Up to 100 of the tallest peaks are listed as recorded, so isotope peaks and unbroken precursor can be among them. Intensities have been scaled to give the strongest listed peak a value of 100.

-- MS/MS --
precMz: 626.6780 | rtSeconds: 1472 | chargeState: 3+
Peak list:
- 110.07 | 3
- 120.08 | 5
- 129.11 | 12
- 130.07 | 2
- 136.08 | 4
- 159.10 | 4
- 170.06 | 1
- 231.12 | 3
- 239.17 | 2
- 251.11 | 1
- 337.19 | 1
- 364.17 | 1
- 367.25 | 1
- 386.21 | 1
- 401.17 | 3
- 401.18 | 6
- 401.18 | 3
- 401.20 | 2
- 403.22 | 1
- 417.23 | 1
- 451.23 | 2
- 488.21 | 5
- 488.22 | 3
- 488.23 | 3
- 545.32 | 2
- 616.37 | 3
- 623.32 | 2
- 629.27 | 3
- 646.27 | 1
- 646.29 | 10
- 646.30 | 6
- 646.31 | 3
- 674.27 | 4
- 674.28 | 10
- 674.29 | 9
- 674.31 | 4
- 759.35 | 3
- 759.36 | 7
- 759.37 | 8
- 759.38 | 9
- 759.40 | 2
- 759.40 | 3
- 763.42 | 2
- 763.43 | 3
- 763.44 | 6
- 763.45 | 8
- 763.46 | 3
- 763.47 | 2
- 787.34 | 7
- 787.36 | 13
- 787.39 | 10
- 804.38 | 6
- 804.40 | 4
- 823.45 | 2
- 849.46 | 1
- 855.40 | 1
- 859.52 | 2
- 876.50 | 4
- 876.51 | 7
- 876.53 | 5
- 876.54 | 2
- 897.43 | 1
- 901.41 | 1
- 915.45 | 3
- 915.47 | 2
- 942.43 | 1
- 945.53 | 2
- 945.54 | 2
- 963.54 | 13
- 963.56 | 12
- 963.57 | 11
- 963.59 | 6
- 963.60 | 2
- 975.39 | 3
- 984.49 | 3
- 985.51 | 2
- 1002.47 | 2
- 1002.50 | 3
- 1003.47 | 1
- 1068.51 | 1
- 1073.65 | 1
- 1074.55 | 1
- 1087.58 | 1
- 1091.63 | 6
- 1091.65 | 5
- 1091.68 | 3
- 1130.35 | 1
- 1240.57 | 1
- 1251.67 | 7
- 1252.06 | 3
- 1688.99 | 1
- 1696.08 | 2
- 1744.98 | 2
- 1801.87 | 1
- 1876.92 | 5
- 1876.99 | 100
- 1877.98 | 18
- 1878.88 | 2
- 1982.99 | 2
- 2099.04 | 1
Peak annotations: 616.37 -> y5 | 763.45 -> y6 | 876.53 -> y7 | 963.56 -> y8 | 1091.65 -> y9 | 401.18 -> b3 | 488.21 -> b4 | 674.29 -> b5 | 787.36 -> b6 | 915.47 -> b7 | 1002.50 -> b8 | 759.40 -> b12(2+) | 823.45 -> b13(2+) | 1744.98 -> b14 | 945.54 -> y8-18 | 1073.65 -> y9-18 | 984.49 -> b8-18 | 623.32 -> b10-17(2+) | 646.29 -> a5
Best match: REDSWLKSLFVRKVD (prob. 99%)
Mods: none
Chemical formula: C85H136N24O24
Calculated monoisotopic mass: 1877.0159 Da
Share of listed intensity explained: 20%
Backbone bonds with an ion: 11 of 14
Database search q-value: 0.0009
Organism: Homo sapiens

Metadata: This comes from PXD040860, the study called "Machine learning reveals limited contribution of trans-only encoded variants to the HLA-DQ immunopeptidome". Species: Homo sapiens. Sample conditions: run type: fraction series; strain: IHW09084; material: HLA-homozygous B lymphoblastoid cells; medium: RPMI with 15% fetal bovine serum and sodium pyruvate; extract: HLA-DQ-bound peptides (SPVL3 antibody affinity eluate); fraction: RP-HPLC fraction 23. Measurement was carried out with no protease digestion. Spectrometer: TripleTOF 5600.